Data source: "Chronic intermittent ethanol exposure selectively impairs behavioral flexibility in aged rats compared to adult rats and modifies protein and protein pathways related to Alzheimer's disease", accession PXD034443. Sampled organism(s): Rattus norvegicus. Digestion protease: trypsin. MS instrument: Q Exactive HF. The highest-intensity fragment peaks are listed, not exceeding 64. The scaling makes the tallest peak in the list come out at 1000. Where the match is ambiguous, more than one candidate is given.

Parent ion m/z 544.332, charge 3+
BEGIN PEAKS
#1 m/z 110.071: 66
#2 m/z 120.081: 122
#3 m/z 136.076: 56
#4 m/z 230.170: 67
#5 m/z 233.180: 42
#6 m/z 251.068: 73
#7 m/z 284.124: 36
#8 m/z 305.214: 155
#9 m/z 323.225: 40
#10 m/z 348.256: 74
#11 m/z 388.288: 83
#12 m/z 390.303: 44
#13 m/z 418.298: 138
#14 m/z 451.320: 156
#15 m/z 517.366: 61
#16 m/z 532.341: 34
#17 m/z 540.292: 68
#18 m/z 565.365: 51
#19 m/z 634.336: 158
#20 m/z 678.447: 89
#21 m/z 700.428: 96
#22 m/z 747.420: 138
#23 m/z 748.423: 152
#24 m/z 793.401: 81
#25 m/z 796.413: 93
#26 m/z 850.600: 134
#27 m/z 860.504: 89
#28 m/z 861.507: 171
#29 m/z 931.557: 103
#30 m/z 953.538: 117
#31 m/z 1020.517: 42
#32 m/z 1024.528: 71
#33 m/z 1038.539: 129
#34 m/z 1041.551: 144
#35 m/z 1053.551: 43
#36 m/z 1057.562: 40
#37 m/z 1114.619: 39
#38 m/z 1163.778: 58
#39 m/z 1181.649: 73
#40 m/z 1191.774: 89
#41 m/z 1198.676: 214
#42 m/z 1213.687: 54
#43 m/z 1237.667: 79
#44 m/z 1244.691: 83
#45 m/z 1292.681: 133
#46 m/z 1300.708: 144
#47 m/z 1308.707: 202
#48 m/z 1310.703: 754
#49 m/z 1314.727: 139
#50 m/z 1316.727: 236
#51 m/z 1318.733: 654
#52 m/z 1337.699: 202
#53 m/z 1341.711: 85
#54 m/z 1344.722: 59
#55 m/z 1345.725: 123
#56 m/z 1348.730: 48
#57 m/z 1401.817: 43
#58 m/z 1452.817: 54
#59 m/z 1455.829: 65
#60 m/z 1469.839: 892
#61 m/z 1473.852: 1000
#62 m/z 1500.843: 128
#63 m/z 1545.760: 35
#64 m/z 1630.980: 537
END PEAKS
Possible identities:
* [+304.2071]-LVLWDINK[+304.2071] with a sodium ion in place of a proton (+21.982 Da); the site is not settled [0.40]
* other [0.60]
Precursor neutral mass: 1629.974 Da
What each peak is: 451.32: y1 | 565.37: y2 | 678.45: y3 | 1114.62: y6 | 1213.69: y7 | 418.30: b1 | 517.37: b2 | 953.54: b5 | 390.30: a1 | 1630.98: parent | 305.21: cleaved tag